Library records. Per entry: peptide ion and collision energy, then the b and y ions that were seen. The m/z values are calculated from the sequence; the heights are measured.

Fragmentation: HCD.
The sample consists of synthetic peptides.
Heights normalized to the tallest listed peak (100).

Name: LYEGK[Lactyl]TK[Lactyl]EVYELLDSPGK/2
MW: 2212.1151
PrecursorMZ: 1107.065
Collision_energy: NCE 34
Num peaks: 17
147.113 13 y1
204.134 20 y2
277.155 31 b2
301.187 100 y3
388.219 58 y4
406.197 18 b3
503.246 32 y5
616.330 36 y6
729.414 19 y7
858.457 21 y8
1021.520 51 y9
1093.541 6 b8
1120.589 25 y10
1249.631 29 y11
1449.747 20 y12
1550.795 29 y13
1807.932 7 y15

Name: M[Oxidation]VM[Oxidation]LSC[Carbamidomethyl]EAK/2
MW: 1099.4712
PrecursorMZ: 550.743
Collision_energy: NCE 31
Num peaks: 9
147.113 100 y1
218.150 10 y2
247.111 16 b2
297.631 26 y5²⁺
347.193 7 y3
394.146 15 b3
507.231 10 b4
594.263 25 b5
854.375 1 y7

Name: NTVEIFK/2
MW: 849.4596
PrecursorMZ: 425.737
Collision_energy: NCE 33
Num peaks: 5
147.113 28 y1
216.098 100 b2
294.181 73 y2
315.166 2 b3
407.265 21 y3

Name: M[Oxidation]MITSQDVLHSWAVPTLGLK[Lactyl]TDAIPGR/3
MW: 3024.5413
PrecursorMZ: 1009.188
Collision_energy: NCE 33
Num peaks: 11
175.119 59 y1
279.083 24 b2
329.193 100 y3
392.167 38 b3
513.314 40 y5
628.341 23 y6
729.389 39 y7
929.505 26 y8
1099.611 36 y10
1410.795 68 y13
1615.761 14 b14

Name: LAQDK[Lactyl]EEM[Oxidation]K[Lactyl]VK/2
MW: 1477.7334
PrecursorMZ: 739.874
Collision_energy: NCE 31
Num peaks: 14
147.113 100 y1
185.128 73 b2
246.181 32 y2
313.187 52 b3
428.214 44 b4
446.297 30 y3
593.333 25 y4
683.332 38 y10²⁺
851.418 59 y6
1051.534 67 y7
1166.561 26 y8
1233.567 8 b9
1294.620 21 y9
1332.635 3 b10

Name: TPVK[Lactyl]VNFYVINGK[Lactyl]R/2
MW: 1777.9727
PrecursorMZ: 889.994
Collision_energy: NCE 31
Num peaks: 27
175.119 24 y1
199.108 36 b2
298.176 32 b3
375.235 3 y2
432.257 16 y3
498.292 76 b4
511.271 2 b8²⁺
546.299 22 y4
597.361 26 b5
617.348 1 b10²⁺
659.383 28 y5
711.404 7 b6
741.409 3 y11²⁺
758.452 27 y6
839.470 13 y13²⁺
858.472 5 b7
921.515 38 y7
1021.535 2 b8
1068.584 23 y8
1120.604 2 b9
1182.627 100 y9
1233.688 1 b10
1281.695 70 y10
1347.731 1 b11
1404.752 1 b12
1481.811 27 y11
1580.880 10 y12

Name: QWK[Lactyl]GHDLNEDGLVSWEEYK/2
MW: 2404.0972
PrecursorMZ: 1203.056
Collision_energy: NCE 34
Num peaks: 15
147.113 75 y1
310.176 90 y2
439.219 32 y3
568.261 52 y4
676.797 10 b11²⁺
709.342 10 b5
754.341 39 y5
824.369 10 b6
841.373 100 y6
937.453 13 b7
940.441 20 y7
1051.496 12 b8
1053.525 11 y8
1110.547 35 y9
1581.743 11 y13

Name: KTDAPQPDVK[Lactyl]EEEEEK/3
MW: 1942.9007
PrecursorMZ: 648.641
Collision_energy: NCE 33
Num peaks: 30
147.113 28 y1
173.092 3 b3²⁺
203.103 5 y3²⁺
230.150 3 b2
257.137 6 b5²⁺
276.155 21 y2
321.166 6 b6²⁺
345.177 6 b3
405.198 13 y3
416.214 67 b4
496.725 18 y7²⁺
513.267 20 b5
534.241 20 y4
546.259 7 y8²⁺
576.798 2 b10²⁺
641.320 100 b11²⁺
641.325 100 b6
652.299 57 y10²⁺
663.283 42 y5
764.854 1 y12²⁺
770.362 4 b13²⁺
792.326 95 y6
853.405 49 b8
899.405 6 b15²⁺
952.473 32 b9
992.442 97 y7
1091.510 44 y8
1152.589 5 b10
1206.537 23 y9
1303.590 54 y10

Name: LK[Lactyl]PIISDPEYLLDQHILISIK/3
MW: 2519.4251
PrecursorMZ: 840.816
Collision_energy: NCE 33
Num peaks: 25
147.113 23 y1
260.197 7 y2
314.207 66 b2
347.229 38 y3
411.260 17 b3
460.313 14 y4
524.344 5 b4
573.397 22 y5
686.481 7 y6
728.432 4 y12²⁺
823.540 14 y7
841.480 100 y14²⁺
898.993 4 y15²⁺
942.509 10 y16²⁺
951.599 13 y8
999.051 12 y17²⁺
1066.625 32 y9
1104.120 9 y19²⁺
1179.710 31 y10
1292.794 22 y11
1455.857 11 y12
1584.900 7 y13
1681.952 36 y14
1796.979 6 y15
1884.011 9 y16